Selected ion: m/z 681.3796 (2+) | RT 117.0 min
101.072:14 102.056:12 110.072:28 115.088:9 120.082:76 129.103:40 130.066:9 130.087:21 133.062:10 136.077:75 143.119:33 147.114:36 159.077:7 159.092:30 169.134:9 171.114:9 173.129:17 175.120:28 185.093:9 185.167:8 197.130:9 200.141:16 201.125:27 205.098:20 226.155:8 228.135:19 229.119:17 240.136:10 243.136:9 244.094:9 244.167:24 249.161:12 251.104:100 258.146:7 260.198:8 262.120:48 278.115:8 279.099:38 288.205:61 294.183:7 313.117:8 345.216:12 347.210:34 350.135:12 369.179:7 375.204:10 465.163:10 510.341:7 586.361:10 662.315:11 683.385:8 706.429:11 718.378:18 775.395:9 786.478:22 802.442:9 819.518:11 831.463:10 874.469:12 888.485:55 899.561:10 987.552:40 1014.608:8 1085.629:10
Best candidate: FGGIVGLSEVDLR
Match confidence: 0.99
Other contenders: none
Formula: C61H100N16O19 | Calculated mass: 1360.7351 Da | Share of listed intensity explained: 35% | Protein match: SEC14 homolog 3 (PDR16, A0A1D8PD50) | Species: Candida albicans | Observed mass: 1360.745 Da | Order taken from the database: F1-G2, S8-D11
What each peak is: 102.056 [immonium E]; 120.082 [immonium F]; 175.120 [y1]; 205.098 [b2]; 228.135 [internal-GGI]; 240.136 [internal-GLS-H2O]; 258.146 [internal-GLS]; 262.120 [b3]; 288.205 [y2]; 347.210 [a4]; 375.204 [b4]; 718.378 [y6]; 831.463 [y7]; 888.485 [y8]; 987.552 [y9]

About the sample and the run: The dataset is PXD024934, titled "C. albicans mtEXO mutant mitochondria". Derived from Candida albicans. Sample details: material: isolated mitochondria; extract: FASP trypsin digest. The digesting enzyme was trypsin. Precursors were fragmented using HCD; instrument: LTQ Orbitrap Elite.